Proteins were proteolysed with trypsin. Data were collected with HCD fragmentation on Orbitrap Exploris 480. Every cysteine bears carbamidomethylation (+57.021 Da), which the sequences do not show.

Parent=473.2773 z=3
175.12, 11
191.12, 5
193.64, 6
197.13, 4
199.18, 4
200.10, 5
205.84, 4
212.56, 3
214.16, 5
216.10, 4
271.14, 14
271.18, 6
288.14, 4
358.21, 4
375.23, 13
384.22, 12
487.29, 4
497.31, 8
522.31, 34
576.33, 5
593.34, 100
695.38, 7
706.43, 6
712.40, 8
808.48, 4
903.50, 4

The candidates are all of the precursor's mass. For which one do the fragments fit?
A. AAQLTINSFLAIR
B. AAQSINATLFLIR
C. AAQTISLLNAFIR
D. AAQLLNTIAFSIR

Chosen: D (AAQLLNTIAFSIR).

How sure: very high
Explained peaks: y1 175.12, int(NT) 216.10, b3 271.14, y2-NH3 271.18, y3-NH3 358.21, y3 375.23, b4 384.22, b5 497.31, y4 522.31, y5 593.34, b7-NH3 695.38, y6 706.43, b7 712.40, y8-H2O 903.50